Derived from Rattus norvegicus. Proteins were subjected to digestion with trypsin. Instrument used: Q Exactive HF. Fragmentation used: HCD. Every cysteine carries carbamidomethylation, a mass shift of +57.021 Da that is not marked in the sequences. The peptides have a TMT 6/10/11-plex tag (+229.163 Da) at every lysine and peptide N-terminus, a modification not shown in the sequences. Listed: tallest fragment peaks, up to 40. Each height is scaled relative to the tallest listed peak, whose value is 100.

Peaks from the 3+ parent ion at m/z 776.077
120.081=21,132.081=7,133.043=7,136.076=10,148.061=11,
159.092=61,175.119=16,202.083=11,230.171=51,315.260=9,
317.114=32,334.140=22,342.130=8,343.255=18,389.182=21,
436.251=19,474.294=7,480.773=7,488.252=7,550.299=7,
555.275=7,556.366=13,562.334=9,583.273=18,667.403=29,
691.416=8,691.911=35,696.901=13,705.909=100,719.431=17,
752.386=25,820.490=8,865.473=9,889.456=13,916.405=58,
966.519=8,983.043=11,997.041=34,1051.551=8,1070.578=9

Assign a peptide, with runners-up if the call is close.
1. IMYDLTSKPPGTTEWE (confidence 99%)

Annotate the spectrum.
148.061	y(1)
334.140	y(2)
916.405	y(8)
343.255	b(1)
474.294	b(2)
752.386	b(4)
865.473	b(5)
966.519	b(6)
705.909	b(8)(2+)
997.041	b(14)(2+)
696.901	b(8)-H2O(2+)
315.260	a(1)
583.273	int PPGTTE
136.076	Imm-Y
159.092	Imm-W
230.171	tag ion

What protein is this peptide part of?
GMP synthase [glutamine-hydrolyzing] (Gmps, Q4V7C6), residues 678 to 693.